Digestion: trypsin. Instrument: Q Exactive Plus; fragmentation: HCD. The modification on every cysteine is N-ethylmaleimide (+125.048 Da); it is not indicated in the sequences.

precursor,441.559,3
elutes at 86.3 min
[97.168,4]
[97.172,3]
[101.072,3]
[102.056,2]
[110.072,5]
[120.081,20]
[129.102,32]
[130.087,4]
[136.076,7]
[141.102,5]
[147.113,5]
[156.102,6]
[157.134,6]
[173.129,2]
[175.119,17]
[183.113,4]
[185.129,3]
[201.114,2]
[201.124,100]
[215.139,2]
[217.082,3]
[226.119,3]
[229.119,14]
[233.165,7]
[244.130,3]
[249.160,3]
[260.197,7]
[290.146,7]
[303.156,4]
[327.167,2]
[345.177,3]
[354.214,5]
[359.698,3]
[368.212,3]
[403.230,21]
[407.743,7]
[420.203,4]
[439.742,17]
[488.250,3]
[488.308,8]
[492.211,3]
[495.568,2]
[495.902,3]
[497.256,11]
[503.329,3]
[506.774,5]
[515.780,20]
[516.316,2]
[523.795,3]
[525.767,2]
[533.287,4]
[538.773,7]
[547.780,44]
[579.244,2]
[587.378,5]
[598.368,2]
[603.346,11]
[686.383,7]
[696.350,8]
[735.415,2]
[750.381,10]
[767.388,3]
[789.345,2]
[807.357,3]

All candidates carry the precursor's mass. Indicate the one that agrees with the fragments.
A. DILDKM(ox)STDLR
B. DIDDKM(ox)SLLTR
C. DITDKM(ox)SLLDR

Answer: C

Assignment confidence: 0.99
Peak annotations:
y1	175.12
y2	290.15
y3	403.23
y4	516.32
y5	603.35
y6	750.38
y7^2+	439.74
y8^2+	497.26
y9^2+	547.78
b2	229.12
b7	807.36
y6-CH4SO	686.38
y7-CH4SO^2+	407.74
y8-H2O^2+	488.25
y9-CH4SO^2+	515.78
y9-H2O^2+	538.77
b7-H2O	789.35
a2	201.12
int IT	215.14
int TD	217.08
int DK	244.13
int TDK-H2O	327.17
int TDK	345.18
int TDKM(ox)	492.21